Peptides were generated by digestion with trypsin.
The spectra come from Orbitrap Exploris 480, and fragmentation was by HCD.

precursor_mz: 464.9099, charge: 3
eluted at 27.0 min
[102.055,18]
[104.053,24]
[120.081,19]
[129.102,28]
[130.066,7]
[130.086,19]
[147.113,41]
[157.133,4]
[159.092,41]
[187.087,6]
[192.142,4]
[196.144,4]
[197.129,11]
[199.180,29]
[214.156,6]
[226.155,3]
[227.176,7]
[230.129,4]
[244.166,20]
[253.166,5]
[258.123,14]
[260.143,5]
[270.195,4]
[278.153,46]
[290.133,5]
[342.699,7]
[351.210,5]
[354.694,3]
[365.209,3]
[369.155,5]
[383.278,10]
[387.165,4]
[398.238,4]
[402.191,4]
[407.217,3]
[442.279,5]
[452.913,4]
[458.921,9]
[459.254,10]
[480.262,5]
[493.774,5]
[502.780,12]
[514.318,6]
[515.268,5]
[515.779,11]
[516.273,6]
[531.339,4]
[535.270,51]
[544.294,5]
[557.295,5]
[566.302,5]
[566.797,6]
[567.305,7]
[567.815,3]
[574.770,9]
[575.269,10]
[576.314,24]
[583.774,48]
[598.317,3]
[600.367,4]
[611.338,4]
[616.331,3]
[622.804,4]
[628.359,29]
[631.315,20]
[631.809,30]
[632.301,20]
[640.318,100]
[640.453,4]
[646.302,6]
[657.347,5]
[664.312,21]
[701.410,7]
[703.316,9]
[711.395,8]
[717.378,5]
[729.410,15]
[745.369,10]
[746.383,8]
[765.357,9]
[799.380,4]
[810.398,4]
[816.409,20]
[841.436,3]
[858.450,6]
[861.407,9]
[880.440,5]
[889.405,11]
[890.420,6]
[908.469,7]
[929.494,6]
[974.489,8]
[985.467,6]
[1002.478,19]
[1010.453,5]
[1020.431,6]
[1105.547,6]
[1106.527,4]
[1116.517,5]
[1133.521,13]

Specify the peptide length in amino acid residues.
Number of residues: 11.

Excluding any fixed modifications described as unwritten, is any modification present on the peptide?
No, there is none to report.

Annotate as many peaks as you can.
y1 +K (147.113); y2 +M (278.153); y4 +AW (535.270); y5 +E (664.312); y6 +T (765.357); y8 +MN (1010.453); y9²⁺ +R (583.774); y10²⁺ +I (640.318); b2 +II (227.176); b3 +R (383.278); b3²⁺ (192.142); b4 +M (514.318); b5 +N (628.359); b6 +T (729.410); b6²⁺ (365.209); b7 +E (858.450); b8 +A (929.494); y1-H2O (129.102); y1-NH3 (130.086); y2-H2O (260.143); y5-H2O (646.302); y9-H2O²⁺ (574.770); y9-NH3²⁺ (575.269); y10-H2O²⁺ (631.315); y10-NH3²⁺ (631.809); b5-NH3 (611.338); b6-H2O (711.395); a2 (199.180); a5 (600.367); a6 (701.410); int AW-CO (230.129); int AW (258.123); int IR (270.195); int EAW-H2O (369.155); int EAW (387.165); int RMN (402.191); Imm-E (102.055); Imm-M (104.053); Imm-W (159.092)

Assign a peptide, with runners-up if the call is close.
1. IIRMNTEAWMK, probability 0.99

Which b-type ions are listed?
b2, b3, b4, b5, b6, b7 and b8.

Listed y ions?
y1, y2, y4, y5, y6, y8, y9 and y10.

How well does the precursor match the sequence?
The computed m/z is 464.9091; the error is therefore +1.8 ppm.

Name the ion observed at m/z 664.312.
At m/z 664.312: y5, corresponding to the last 5 residues (EAWMK), charge 1+.